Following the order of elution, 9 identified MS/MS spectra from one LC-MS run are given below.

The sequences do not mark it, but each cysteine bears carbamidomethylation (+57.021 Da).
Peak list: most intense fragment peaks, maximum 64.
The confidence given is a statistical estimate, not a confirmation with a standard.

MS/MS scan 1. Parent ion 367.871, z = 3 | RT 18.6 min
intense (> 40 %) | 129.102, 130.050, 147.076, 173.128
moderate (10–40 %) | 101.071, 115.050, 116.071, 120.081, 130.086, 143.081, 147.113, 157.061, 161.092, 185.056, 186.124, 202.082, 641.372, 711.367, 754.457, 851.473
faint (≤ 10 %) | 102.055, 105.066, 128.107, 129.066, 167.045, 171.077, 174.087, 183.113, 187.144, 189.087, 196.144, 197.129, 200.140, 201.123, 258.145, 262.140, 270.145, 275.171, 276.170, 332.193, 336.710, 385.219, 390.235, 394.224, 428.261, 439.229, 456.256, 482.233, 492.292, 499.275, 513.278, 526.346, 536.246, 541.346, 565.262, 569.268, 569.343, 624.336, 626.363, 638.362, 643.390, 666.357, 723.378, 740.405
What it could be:
  SNLDRALGKQ (0.99)
Molecular formula: C45H80N16O16 | Taxon: Mus musculus | Observed mass: 1100.591 Da
Fragment matches: {"101.071": "imm(Q)", "129.066": "y1-H2O", "130.050": "y1-NH3", "147.076": "y1", "174.087": "a2", "185.056": "b2-NH3", "202.082": "b2", "258.145": "y2-NH3", "275.171": "y2", "332.193": "y3", "336.710": "y6^2+", "385.219": "y7-H2O^2+", "394.224": "y7^2+", "456.256": "int LDRA", "499.275": "y9-NH3^2+", "569.268": "b5-NH3"}

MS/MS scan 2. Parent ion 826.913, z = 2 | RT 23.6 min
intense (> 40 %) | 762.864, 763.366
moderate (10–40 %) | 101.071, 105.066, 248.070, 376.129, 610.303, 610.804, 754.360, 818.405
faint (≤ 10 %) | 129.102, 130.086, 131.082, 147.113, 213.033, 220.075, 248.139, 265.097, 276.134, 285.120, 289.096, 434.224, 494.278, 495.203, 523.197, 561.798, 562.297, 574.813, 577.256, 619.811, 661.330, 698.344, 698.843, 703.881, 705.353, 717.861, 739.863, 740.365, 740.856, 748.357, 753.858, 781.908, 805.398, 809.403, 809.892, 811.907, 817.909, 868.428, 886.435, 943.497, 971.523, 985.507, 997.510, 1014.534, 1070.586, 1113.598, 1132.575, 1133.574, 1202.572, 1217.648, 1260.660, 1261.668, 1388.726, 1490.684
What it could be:
  SCQFVAVRRDTGEK (0.90)
Molecular formula: C68H113N23O23S | Taxon: Mus musculus | Observed mass: 1651.811 Da
Fragment matches: {"101.071": "imm(Q)", "129.102": "y1-H2O", "130.086": "y1-NH3", "147.113": "y1", "220.075": "a2", "248.070": "b2", "376.129": "b3", "434.224": "y4", "495.203": "a4", "523.197": "b4", "610.303": "b10^2+", "610.804": "b10^2+ isotope", "705.353": "y6", "753.858": "b13^2+", "817.909": "parent-H2O^2+", "818.405": "parent-NH3^2+", "943.497": "y8-NH3", "1014.534": "y9-NH3", "1113.598": "y10-NH3", "1202.572": "b10-NH3", "1260.660": "y11-NH3", "1261.668": "y11-NH3 isotope", "1388.726": "y12-NH3"}

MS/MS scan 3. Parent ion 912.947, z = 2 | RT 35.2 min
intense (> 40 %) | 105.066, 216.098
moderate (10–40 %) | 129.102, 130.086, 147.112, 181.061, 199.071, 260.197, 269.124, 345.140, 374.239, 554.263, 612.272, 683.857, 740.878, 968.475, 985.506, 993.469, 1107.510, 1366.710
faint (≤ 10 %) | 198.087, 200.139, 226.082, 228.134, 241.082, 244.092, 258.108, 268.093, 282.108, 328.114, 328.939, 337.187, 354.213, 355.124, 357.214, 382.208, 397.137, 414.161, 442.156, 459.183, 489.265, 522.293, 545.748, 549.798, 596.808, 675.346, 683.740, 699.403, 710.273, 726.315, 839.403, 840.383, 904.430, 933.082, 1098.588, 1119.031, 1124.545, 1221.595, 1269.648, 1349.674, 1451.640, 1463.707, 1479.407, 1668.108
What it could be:
  SQENPGNLPRNEDNLK (0.99)
Molecular formula: C74H121N25O29 | Taxon: Mus musculus | Observed mass: 1823.879 Da
Fragment matches: {"129.102": "y1-H2O", "130.086": "y1-NH3", "147.112": "y1", "198.087": "b2-H2O", "199.071": "b2-NH3", "200.139": "int NL-CO", "216.098": "b2", "226.082": "int EN-H2O", "228.134": "int NL", "244.092": "int EN", "258.108": "int QE", "260.197": "y2", "269.124": "int NPG", "328.114": "b3-NH3", "345.140": "b3", "357.214": "y3-NH3", "374.239": "y3", "382.208": "int PGNL", "442.156": "b4-NH3", "459.183": "b4", "489.265": "y4", "549.798": "y9^2+", "612.272": "int PRNED", "675.346": "y12-NH3^2+", "683.857": "y12^2+", "710.273": "b7-NH3", "726.315": "int PRNEDN", "740.878": "y13^2+", "840.383": "b8", "904.430": "parent-NH3^2+", "968.475": "y8-NH3", "985.506": "y8", "1098.588": "y9", "1269.648": "y11", "1349.674": "y12-NH3", "1366.710": "y12", "1451.640": "b13"}

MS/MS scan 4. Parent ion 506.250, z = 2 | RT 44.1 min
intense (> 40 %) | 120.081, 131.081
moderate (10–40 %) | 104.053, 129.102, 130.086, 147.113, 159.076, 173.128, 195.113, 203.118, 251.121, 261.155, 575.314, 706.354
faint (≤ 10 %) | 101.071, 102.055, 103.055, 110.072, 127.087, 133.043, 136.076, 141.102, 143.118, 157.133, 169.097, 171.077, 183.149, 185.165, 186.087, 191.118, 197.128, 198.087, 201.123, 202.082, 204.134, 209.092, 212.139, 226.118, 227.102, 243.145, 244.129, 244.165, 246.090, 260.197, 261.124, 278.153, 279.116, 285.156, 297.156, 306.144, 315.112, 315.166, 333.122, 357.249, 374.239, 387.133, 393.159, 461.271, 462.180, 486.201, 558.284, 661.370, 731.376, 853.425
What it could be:
  SAFMNSLNK (0.99)
Molecular formula: C43H70N12O14S | Taxon: Mus musculus | Observed mass: 1010.485 Da
Fragment matches: {"104.053": "imm(M)", "120.081": "imm(F)", "129.102": "y1-H2O", "130.086": "y1-NH3", "131.081": "a2", "147.113": "y1", "159.076": "b2", "173.128": "int SL-CO", "201.123": "int SL", "202.082": "int NS", "243.145": "y2-H2O", "244.129": "y2-NH3", "246.090": "int MN", "251.121": "int FM-CO", "261.155": "y2", "279.116": "int FM", "297.156": "int NSL-H2O", "306.144": "b3", "315.112": "int MNS-H2O", "315.166": "int NSL", "333.122": "int MNS", "374.239": "y3", "393.159": "int FMN", "461.271": "y4", "558.284": "y5-NH3", "575.314": "y5", "706.354": "y6", "853.425": "y7"}

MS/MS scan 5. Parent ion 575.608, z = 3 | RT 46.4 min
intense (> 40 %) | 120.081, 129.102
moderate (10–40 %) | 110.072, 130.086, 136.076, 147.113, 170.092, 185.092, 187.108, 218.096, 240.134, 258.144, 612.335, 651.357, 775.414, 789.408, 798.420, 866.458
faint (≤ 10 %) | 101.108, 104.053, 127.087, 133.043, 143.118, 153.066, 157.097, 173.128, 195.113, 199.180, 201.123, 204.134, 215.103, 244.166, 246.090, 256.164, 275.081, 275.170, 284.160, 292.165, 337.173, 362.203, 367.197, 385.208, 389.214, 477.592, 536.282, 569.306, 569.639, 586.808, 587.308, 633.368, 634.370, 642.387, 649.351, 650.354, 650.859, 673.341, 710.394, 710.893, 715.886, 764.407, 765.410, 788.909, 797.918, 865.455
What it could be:
  NMYKEGDLTHFNQK (0.90)
Molecular formula: C75H113N21O24S | Taxon: Mus musculus | Observed mass: 1723.802 Da
Fragment matches: {"101.108": "imm(K)", "104.053": "imm(M)", "110.072": "imm(H)", "120.081": "imm(F)", "129.102": "y1-H2O", "130.086": "y1-NH3", "136.076": "imm(Y)", "147.113": "y1", "195.113": "y3^2+", "218.096": "a2", "246.090": "b2", "258.144": "y2-NH3", "275.170": "y2", "337.173": "y5^2+", "389.214": "y3", "536.282": "y4", "673.341": "y5"}

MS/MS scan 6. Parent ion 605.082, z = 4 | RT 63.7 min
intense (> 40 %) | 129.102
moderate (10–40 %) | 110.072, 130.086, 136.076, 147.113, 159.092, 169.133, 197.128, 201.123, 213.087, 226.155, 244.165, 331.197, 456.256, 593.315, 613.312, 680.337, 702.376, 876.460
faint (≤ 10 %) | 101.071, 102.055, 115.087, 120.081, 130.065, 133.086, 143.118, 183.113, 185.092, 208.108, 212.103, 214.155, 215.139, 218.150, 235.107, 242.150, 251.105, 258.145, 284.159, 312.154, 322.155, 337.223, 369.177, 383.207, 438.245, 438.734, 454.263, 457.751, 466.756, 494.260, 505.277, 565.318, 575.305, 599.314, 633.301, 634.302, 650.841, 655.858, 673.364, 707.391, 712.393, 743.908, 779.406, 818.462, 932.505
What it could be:
  EVARHPKNPDVGLKPVWYSPK (0.99)
Molecular formula: C112H173N31O29 | Taxon: Mus musculus | Observed mass: 2416.299 Da
Fragment matches: {"102.055": "a1", "110.072": "imm(H)", "129.102": "y1-H2O", "130.086": "y1-NH3", "136.076": "imm(Y)", "147.113": "y1", "159.092": "imm(W)", "169.133": "int PV-CO", "185.092": "int SP", "197.128": "int PV", "201.123": "a2", "212.103": "int NP", "213.087": "int PD", "226.155": "y2-H2O", "244.165": "y2", "312.154": "int PDV", "331.197": "y3", "369.177": "int PDVG", "383.207": "int PVW", "438.245": "b4-H2O", "438.734": "y7^2+", "456.256": "b4", "457.751": "b8-H2O^2+", "466.756": "b8^2+", "494.260": "y4", "565.318": "a5", "575.305": "b5-H2O", "593.315": "b5", "633.301": "int PVWYS", "650.841": "b12^2+", "680.337": "y5", "779.406": "y6", "818.462": "b7", "876.460": "y7", "932.505": "b8"}

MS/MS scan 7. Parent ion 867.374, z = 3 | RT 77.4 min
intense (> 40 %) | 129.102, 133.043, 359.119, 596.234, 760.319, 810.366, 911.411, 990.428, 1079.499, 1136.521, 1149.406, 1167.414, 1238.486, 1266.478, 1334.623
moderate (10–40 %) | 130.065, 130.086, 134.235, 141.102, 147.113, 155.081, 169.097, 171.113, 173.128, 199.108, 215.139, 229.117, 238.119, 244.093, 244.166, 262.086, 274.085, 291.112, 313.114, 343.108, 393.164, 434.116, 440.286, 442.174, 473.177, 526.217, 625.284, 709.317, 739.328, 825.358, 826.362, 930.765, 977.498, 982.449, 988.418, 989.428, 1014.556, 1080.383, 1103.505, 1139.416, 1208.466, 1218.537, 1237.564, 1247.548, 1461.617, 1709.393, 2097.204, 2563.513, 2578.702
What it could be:
  [+42.0106]-ACCVARCCSVPTGPATTICSSDK (0.99)
Molecular formula: C101H170N32O38S5 | Observed mass: 2599.100 Da
Fragment matches: {"129.102": "y1-H2O", "130.086": "y1-NH3", "133.043": "imm(C(cam))", "141.102": "int PA-CO", "147.113": "y1", "155.081": "int GP", "169.097": "int PA", "171.113": "int VA", "199.108": "int PT", "215.139": "int TI", "274.085": "b2", "434.116": "b3", "596.234": "y5", "709.317": "y6", "760.319": "b6", "810.366": "y7", "911.411": "y8", "982.449": "y9", "990.428": "y18-NH3^2+", "1079.499": "y10", "1080.383": "b8", "1136.521": "y11", "1139.416": "a9", "1149.406": "b9-H2O", "1167.414": "b9", "1237.564": "y12", "1238.486": "a10", "1266.478": "b10", "1334.623": "y13"}

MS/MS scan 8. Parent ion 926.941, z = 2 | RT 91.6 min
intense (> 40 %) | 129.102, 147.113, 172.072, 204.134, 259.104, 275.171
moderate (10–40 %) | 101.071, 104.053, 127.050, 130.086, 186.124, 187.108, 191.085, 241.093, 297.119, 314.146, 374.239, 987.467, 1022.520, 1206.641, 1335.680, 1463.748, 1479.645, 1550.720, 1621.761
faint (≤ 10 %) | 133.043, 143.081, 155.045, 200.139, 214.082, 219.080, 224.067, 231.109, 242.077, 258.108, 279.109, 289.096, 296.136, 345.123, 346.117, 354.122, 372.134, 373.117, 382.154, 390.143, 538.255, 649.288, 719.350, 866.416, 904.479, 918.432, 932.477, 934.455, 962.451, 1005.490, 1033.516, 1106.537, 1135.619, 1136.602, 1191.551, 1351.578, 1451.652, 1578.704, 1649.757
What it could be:
  GNSMQEALRFGCQVAGK (0.99)
Molecular formula: C76H125N25O25S2 | Taxon: Mus musculus | Observed mass: 1851.867 Da
Fragment matches: {"101.071": "imm(Q)", "104.053": "imm(M)", "129.102": "y1-H2O", "130.086": "y1-NH3", "133.043": "imm(C(cam))", "147.113": "y1", "155.045": "b2-NH3", "172.072": "b2", "186.124": "y2-H2O", "187.108": "y2-NH3", "191.085": "int SM-CO", "204.134": "y2", "219.080": "int SM", "231.109": "a3", "241.093": "b3-H2O", "242.077": "b3-NH3", "258.108": "int QE", "259.104": "b3", "275.171": "y3", "289.096": "int CQ", "346.117": "int GCQ", "372.134": "b4-H2O", "373.117": "b4-NH3", "374.239": "y4", "390.143": "b4", "719.350": "y7", "866.416": "y8", "918.432": "parent-NH3^2+", "987.467": "b9", "1005.490": "y9-NH3", "1022.520": "y9", "1191.551": "b11", "1206.641": "y11", "1335.680": "y12", "1351.578": "b12", "1451.652": "a13", "1463.748": "y13", "1479.645": "b13", "1550.720": "a14", "1578.704": "b14", "1621.761": "a15", "1649.757": "b15"}

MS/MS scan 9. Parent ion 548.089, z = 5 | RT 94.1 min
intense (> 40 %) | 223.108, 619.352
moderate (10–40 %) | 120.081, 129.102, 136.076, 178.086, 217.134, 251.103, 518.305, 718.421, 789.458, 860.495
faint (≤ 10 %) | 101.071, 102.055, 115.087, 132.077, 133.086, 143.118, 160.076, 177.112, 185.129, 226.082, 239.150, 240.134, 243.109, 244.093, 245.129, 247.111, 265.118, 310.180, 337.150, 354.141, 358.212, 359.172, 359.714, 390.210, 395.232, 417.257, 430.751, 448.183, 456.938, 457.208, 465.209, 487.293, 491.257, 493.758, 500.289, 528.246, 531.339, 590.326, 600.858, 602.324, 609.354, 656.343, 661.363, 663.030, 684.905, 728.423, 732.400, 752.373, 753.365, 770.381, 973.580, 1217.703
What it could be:
  SYENQKPPFDAKNPFLAAVTTNRK (0.90)
Molecular formula: C123H190N34O37 | Taxon: Mus musculus | Observed mass: 2735.409 Da
Fragment matches: {"101.071": "imm(Q)", "102.055": "imm(E)", "120.081": "imm(F)", "129.102": "y1-H2O", "136.076": "imm(Y)", "185.129": "int LA", "217.134": "int PF-CO", "223.108": "a2", "226.082": "int EN-H2O", "243.109": "int NQ", "244.093": "int EN", "245.129": "int PF", "251.103": "b2", "310.180": "y5^2+", "358.212": "int PFL", "359.172": "int NPF", "359.714": "y6^2+", "395.232": "y7^2+", "417.257": "y3", "430.751": "y8^2+", "457.208": "int PPFD", "487.293": "y9^2+", "500.289": "y4-H2O", "518.305": "y4", "528.246": "int PPFDA", "602.324": "y5-NH3", "609.354": "y11^2+", "619.352": "y5", "656.343": "int PPFDAK", "663.030": "y18^3+", "718.421": "y6", "789.458": "y7", "860.495": "y8", "973.580": "y9", "1217.703": "y11"}

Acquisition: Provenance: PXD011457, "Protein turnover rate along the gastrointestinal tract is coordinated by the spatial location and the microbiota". Organism: Mus musculus. The digesting enzyme was trypsin. Fragmentation was carried out by HCD.